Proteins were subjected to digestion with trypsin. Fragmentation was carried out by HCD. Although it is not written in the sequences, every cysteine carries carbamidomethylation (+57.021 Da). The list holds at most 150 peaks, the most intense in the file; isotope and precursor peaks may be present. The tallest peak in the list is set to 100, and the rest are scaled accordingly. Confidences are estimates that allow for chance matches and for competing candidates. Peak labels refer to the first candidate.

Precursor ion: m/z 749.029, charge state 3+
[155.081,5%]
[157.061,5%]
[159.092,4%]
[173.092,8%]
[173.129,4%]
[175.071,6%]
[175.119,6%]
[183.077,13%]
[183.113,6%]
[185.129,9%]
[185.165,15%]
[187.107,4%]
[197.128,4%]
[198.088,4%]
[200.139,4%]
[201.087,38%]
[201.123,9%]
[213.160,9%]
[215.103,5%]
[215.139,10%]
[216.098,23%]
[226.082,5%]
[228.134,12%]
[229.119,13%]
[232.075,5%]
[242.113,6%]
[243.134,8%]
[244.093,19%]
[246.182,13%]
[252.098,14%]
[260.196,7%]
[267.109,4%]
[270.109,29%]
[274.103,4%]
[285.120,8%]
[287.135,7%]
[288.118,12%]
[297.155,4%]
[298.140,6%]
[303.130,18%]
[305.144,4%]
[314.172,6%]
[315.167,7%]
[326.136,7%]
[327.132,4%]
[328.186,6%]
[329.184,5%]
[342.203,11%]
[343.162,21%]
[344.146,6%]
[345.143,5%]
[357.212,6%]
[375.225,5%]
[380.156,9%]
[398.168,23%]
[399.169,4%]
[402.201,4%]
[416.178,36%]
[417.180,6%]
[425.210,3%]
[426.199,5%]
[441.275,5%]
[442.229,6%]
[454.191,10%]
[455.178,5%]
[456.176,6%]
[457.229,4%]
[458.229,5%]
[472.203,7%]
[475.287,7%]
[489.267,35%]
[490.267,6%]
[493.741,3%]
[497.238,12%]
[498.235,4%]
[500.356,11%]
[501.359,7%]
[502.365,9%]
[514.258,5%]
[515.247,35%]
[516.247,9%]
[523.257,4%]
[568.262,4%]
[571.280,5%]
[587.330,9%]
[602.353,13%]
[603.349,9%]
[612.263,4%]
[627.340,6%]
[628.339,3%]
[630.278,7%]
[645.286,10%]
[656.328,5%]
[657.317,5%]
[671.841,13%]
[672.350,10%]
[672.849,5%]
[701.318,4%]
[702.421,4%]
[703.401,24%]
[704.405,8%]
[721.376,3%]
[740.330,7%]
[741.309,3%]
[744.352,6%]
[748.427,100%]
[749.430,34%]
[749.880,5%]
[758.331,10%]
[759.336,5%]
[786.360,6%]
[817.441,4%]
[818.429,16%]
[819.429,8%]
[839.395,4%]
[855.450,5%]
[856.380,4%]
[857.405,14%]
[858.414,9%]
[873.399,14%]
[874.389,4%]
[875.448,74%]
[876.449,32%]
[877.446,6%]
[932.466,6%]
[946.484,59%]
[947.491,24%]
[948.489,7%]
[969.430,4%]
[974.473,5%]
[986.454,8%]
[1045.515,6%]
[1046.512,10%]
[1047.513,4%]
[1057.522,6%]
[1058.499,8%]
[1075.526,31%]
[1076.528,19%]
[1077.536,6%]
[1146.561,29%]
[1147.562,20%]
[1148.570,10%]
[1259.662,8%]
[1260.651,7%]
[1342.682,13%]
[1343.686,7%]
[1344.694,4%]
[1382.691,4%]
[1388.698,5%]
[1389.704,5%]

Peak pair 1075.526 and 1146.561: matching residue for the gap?
Gap: 71.035 | Match: alanine (A) | Residue mass: 71.037

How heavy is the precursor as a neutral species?
2244.065 Da, found by subtracting 1.00728 from the m/z and multiplying the difference by 3.

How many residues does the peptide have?
21 residues in total.

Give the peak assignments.
875.448 y8 | 946.484 y9 | 201.087 b2 | 416.178 b4 | 489.267 y4 | 515.247 b5 | 876.449 y8 iso1 | 1075.526 y10 | 270.109 b3-H2O | 1146.561 y11 | 947.491 y9 iso1 | 703.401 y6 | 398.168 b4-H2O | 216.098 internal SQ | 343.162 internal VQD | 1147.562 y11 iso1 | 1076.528 y10 iso1 | 244.093 internal QD | 303.130 internal SSQ | 818.429 y7 | 857.405 b8 | 229.119 internal VE | 246.182 y2 | 183.077 b2-H2O | 602.353 y5 | 497.238 b5-H2O | 288.118 b3 | 228.134 internal QV | 342.203 internal VEL | 215.139 internal TI | 758.331 b7 | 1148.570 y11 iso2 | 516.247 b5 iso1 | 201.123 internal VE-CO | 185.129 internal LA | 858.414 b8 iso1 | 173.092 a2 | 704.405 y6 iso1 | 1058.499 y10-NH3 | 1259.662 y12 | 285.120 internal SSQ-H2O | 819.429 y7 iso1 | 243.134 internal EL | 986.454 b9 | 472.203 internal QDVE | 740.330 b7-H2O | 326.136 internal DVE-H2O | 315.167 internal SQV | 948.489 y9 iso2 | 877.446 y8 iso2 | 490.267 y4 iso1 | 314.172 internal ELA | 1057.522 y10-H2O | 417.180 b4 iso1 | 357.212 y3-H2O | 442.229 internal VQDV | 1077.536 y10 iso2 | 344.146 internal DVE | 175.071 internal SS | 1389.704 y13 iso1 | 1388.698 y13 | 345.143 internal AGDT | 375.225 y3 | 215.103 internal DV | 329.184 internal TIN | 759.336 b7 iso1 | 157.061 internal SS-H2O | 200.139 internal QV-CO | 399.169 b4-H2O iso1 | 457.229 internal DVEL | 187.107 internal DV-CO | 198.088 internal SQ-H2O | 969.430 b9-NH3 | 274.103 internal GDT | 839.395 b8-H2O | 297.155 internal SQV-H2O | 197.128 internal TI-H2O | 402.201 internal SSQV | 741.309 b7-NH3

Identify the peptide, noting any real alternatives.
(ac)-ASSQVQDVELAEAGDTINEVK
How sure: strong

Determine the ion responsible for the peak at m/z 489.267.
Peak at m/z 489.267, assigned y4: the last 4 residues (NEVK), charge 1+.

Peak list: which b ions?
b2, b3, b4, b5, b7, b8 and b9.

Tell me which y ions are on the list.
y2, y3, y4, y5, y6, y7, y8, y9, y10, y11, y12 and y13.

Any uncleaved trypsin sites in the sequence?
Zero.